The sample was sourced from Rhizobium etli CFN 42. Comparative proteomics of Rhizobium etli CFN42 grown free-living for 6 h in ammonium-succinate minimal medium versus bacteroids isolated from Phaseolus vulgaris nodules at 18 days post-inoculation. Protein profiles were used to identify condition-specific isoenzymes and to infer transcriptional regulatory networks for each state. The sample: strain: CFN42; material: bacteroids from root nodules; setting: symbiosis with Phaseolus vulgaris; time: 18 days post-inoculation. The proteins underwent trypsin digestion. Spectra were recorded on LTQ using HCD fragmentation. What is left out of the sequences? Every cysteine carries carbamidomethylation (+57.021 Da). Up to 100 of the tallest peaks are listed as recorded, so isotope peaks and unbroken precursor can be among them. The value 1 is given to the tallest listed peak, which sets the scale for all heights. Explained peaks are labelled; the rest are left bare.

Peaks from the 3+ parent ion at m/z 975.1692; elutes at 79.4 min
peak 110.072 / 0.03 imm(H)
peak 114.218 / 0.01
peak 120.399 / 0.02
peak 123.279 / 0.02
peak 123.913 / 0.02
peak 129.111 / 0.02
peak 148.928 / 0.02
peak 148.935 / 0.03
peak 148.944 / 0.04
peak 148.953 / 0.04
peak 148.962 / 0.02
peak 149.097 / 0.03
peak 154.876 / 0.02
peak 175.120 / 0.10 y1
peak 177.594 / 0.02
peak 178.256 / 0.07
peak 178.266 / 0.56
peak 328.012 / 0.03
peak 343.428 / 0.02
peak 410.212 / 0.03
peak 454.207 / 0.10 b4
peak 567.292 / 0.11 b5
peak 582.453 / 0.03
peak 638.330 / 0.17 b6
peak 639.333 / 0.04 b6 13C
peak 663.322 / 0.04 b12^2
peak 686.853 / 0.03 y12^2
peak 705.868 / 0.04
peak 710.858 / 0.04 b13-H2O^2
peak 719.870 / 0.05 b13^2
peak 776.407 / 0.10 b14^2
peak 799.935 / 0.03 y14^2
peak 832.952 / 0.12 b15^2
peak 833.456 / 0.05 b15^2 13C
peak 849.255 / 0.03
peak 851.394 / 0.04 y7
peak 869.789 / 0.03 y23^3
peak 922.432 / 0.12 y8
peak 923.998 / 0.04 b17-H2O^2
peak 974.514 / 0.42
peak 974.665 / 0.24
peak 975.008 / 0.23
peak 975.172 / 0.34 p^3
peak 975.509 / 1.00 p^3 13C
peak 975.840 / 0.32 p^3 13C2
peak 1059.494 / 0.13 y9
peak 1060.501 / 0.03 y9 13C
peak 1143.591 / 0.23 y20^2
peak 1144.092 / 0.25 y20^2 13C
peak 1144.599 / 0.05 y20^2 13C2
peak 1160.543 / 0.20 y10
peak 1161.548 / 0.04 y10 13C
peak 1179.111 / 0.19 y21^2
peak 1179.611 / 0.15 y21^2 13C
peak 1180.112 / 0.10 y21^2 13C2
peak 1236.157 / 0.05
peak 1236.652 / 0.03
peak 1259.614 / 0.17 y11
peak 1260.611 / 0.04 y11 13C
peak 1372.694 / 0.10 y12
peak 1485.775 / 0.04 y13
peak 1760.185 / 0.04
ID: STQHLAPSHHQTIILVTHATMEESVR
Conf.: 90%
Elemental formula: C125H203N39O40S
Precursor error: +3.0 ppm
Backbone bonds with an ion: 13 of 25
Source protein: Homoserine dehydrogenase (thrA, Q2K917)
Residues: 388-413
Protein's organism: Rhizobium etli
Measured neutral mass: 2922.486 Da